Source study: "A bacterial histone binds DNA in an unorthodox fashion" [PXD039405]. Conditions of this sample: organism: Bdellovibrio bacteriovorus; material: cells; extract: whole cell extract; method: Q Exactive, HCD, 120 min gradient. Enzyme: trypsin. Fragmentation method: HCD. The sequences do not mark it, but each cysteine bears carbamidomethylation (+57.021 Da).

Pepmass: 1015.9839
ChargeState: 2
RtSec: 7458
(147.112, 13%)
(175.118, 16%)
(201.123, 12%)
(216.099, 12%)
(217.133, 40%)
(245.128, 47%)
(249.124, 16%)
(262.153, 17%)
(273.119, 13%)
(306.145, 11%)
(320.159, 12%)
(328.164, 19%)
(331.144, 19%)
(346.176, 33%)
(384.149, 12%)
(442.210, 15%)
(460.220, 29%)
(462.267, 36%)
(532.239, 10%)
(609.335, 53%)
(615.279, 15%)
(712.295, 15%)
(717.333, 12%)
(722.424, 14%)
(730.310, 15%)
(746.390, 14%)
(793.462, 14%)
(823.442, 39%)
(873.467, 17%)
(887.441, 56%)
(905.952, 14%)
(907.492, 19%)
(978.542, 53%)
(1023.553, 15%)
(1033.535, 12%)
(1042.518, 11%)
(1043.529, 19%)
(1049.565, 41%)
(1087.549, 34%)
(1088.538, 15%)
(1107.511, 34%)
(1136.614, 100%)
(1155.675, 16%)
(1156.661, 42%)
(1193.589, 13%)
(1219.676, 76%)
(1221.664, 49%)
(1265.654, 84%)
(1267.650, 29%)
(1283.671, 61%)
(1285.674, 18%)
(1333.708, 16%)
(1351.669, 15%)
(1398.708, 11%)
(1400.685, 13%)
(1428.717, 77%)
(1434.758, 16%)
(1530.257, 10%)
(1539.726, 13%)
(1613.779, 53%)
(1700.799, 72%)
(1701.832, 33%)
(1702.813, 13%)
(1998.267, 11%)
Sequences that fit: {"MAQSGQYESAANALFSLSR": "99%"}
Mods: none; Calculated monoisotopic mass: 2029.9527 Da; Precursor error: +0.3 ppm; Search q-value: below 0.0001; From protein: Tetratricopeptide repeat protein (B9G79_14350, A0A1Z3NB19); Residues: 60-78; Residues whose order the peaks leave open: M1-Q3, G5-Q6, S16-L17
Peak annotations: {"y1": 175.12, "internal-SL": 201.12, "internal-QS": 216.10, "y2-NH3": 245.13, "y2": 262.15, "internal-QSG": 273.12, "internal-AANA": 328.16, "b3": 331.14, "y4": 462.27, "y5": 609.34, "y6": 722.42, "y7": 793.46, "y17-H2O++": 905.95, "y8": 907.49, "y9": 978.54, "y10": 1049.57, "y11": 1136.61, "y12": 1265.65, "y13": 1428.72, "y14-NH3": 1539.73, "y15": 1613.78, "y16": 1700.80}